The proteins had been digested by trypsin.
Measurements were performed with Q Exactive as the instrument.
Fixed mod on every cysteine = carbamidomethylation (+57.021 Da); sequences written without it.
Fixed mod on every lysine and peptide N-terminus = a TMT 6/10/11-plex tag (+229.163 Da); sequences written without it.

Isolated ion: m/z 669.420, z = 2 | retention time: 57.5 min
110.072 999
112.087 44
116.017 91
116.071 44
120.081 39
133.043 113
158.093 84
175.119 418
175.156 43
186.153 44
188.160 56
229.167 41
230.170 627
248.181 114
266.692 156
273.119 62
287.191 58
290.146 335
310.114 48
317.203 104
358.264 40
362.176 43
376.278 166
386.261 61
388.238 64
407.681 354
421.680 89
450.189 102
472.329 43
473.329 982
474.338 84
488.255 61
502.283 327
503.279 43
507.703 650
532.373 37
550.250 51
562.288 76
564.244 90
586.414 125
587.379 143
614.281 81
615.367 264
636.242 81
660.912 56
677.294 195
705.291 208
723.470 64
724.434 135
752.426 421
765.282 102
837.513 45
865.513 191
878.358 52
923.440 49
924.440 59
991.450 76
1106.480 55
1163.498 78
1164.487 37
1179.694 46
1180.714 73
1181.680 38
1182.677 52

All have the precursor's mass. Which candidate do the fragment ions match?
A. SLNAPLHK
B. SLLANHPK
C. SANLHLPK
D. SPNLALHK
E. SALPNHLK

Option: C; peptide: SANLHLPK. Totals of matched b and y ions: 4 for A, 5 for B, 10 for C, 2 for D and 4 for E.

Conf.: very strong, 99%
Peaks accounted for: 110.072 (immonium H), 230.170 (whole tag), 317.203 (b1+), 358.264 (y1-H2O+), 376.278 (y1+), 388.238 (b2+), 473.329 (y2+), 502.283 (b3+), 586.414 (y3+), 615.367 (b4+), 660.912 (parent-NH3++), 723.470 (y4+), 724.434 (a5+), 752.426 (b5+), 837.513 (a6+), 865.513 (b6+)